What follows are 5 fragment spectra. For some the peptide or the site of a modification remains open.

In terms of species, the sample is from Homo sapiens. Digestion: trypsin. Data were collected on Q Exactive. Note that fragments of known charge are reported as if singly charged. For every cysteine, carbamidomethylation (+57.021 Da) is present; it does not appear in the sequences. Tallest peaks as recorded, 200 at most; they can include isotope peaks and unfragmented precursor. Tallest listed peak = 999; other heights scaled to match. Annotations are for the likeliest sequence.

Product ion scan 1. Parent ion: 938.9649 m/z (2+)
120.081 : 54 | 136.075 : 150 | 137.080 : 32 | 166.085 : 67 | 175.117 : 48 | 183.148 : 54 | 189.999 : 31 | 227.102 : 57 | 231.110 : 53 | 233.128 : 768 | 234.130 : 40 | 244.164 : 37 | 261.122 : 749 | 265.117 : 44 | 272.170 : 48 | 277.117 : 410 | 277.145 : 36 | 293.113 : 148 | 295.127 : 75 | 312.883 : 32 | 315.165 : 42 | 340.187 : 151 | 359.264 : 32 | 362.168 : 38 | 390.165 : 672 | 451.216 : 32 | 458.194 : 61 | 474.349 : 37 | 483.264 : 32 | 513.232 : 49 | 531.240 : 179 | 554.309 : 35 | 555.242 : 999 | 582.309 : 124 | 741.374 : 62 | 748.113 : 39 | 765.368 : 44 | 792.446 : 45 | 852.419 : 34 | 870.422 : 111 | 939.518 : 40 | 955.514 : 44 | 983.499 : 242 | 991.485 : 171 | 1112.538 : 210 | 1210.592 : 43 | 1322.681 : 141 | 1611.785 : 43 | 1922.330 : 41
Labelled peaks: nothing assigned
Call: not identified

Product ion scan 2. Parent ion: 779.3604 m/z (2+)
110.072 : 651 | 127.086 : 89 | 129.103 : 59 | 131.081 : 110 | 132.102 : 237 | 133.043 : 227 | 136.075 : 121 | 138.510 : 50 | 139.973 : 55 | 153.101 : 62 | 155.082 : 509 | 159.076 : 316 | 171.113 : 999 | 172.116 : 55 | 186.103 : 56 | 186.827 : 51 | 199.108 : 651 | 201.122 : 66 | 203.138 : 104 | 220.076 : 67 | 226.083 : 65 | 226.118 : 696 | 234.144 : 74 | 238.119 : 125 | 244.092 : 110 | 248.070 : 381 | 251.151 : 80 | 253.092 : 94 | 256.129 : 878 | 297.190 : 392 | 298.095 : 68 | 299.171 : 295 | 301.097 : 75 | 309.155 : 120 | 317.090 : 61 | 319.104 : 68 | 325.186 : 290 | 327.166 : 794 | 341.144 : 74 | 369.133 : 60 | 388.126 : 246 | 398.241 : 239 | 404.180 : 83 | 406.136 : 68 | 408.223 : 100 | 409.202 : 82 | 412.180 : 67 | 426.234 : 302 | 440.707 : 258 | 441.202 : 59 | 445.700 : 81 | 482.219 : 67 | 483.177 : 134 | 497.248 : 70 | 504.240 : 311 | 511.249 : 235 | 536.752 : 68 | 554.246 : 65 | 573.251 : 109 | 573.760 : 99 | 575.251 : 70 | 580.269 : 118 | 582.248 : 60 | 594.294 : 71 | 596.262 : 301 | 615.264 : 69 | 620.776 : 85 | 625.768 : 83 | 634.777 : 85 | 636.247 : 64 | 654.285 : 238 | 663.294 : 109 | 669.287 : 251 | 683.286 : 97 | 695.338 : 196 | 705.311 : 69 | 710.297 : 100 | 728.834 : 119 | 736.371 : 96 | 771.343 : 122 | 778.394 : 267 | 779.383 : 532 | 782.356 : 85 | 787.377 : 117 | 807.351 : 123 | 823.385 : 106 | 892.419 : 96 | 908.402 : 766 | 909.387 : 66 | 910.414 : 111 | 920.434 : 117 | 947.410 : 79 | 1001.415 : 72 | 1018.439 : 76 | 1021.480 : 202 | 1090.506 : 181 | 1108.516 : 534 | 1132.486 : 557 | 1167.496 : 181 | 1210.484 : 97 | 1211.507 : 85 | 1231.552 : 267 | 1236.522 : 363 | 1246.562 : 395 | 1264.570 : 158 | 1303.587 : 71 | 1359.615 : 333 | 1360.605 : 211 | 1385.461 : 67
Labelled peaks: nothing assigned
Call: unassigned

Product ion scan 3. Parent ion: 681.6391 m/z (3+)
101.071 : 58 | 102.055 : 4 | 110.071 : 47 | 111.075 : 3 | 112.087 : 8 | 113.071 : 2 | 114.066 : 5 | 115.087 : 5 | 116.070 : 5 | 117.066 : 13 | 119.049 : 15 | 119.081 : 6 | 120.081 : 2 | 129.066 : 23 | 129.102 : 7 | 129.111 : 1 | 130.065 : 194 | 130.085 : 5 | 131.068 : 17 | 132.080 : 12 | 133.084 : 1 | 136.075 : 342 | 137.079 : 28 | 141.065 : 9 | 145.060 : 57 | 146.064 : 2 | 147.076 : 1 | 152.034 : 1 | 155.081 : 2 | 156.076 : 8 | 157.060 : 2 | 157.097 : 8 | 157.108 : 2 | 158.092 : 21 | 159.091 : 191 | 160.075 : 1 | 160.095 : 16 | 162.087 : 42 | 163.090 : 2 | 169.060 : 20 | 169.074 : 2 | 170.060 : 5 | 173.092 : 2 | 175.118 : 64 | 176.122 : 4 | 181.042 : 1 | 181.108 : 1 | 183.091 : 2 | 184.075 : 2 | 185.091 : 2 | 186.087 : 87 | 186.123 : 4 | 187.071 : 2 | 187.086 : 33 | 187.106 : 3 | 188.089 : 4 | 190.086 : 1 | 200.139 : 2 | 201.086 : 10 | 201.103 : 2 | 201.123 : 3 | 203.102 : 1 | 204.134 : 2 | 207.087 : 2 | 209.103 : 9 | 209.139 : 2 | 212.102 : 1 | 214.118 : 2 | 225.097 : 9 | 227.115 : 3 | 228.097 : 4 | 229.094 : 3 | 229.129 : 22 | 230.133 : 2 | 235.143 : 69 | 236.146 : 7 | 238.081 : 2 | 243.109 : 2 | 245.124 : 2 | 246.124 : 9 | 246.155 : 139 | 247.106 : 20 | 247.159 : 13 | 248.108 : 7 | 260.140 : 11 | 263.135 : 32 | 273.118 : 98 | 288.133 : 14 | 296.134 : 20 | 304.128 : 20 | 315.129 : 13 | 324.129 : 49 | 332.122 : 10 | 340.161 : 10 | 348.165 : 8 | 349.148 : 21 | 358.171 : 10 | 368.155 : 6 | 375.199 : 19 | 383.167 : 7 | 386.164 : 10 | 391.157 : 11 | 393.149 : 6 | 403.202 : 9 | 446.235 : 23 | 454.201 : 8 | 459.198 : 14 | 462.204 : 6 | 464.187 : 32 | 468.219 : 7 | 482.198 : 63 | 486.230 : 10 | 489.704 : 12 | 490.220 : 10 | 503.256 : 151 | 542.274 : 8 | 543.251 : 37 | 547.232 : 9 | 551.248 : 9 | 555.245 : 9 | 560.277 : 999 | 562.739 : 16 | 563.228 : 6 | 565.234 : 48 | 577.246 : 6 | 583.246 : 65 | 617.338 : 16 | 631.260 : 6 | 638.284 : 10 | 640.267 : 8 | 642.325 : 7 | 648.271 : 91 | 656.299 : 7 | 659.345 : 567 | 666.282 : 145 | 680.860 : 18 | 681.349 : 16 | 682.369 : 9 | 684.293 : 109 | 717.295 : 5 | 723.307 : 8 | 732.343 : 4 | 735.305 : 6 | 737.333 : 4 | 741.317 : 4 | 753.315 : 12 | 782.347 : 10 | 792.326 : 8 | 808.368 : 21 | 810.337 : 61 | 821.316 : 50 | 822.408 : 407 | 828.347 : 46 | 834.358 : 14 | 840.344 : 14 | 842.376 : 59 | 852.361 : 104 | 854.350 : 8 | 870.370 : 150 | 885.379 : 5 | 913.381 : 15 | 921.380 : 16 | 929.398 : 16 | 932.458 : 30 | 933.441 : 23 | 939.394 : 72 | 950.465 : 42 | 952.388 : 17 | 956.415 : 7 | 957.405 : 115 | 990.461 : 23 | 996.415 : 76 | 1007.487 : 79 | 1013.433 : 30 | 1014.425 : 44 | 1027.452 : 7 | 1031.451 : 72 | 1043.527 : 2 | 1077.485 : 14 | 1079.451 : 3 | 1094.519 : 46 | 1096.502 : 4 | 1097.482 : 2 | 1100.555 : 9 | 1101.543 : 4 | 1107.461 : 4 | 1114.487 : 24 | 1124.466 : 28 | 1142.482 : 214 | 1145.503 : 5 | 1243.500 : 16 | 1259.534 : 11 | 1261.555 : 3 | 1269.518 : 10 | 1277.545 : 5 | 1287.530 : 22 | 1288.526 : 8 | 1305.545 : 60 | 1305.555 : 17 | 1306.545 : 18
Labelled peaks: nothing assigned
Call: unidentified

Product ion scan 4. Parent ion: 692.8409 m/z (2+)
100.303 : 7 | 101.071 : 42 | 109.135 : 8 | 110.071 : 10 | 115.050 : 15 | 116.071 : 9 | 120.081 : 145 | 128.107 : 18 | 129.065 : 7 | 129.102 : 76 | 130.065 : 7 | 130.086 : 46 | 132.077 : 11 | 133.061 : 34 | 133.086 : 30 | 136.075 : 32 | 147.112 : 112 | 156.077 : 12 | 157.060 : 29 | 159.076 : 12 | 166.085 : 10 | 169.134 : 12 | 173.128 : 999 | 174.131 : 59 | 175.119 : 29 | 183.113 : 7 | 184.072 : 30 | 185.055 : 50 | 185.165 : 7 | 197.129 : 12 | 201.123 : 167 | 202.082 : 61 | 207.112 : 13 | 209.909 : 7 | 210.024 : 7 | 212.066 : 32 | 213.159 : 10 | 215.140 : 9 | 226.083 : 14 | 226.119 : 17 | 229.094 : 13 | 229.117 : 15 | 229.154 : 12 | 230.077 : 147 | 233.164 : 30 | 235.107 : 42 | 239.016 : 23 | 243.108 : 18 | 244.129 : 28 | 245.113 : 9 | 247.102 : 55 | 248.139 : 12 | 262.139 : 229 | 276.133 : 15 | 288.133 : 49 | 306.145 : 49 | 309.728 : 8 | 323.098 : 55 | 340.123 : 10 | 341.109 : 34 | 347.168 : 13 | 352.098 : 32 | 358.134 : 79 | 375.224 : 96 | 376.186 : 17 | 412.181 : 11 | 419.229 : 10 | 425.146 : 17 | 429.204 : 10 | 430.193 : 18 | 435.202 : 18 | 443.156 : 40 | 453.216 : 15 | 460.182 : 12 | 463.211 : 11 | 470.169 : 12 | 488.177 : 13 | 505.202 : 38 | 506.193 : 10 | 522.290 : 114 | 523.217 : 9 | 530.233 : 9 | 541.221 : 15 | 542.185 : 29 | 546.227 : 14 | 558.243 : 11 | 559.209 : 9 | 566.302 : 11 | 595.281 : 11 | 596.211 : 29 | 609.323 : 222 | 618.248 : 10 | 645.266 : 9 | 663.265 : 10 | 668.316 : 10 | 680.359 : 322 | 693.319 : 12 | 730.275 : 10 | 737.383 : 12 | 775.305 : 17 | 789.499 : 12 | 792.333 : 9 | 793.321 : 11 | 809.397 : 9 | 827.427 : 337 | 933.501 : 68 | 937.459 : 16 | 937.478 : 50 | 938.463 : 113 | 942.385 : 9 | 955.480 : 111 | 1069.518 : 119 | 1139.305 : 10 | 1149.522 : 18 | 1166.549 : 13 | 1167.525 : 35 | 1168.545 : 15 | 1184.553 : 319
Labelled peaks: nothing assigned
Call: not identified

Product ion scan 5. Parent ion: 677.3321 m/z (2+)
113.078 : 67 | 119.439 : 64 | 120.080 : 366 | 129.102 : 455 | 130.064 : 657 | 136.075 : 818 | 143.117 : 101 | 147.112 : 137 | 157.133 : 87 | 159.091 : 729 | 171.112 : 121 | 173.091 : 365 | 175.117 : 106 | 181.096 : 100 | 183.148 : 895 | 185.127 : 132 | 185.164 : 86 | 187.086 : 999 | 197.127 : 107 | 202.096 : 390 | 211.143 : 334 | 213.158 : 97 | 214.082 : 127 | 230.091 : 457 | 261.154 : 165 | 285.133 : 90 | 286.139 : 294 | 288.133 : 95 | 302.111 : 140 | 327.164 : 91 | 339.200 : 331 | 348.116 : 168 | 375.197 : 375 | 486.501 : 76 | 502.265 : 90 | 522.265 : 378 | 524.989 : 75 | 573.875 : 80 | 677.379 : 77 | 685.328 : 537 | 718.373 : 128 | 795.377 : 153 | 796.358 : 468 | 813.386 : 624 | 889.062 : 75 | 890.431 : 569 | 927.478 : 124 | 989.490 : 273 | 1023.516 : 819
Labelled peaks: nothing assigned
Call: no reliable match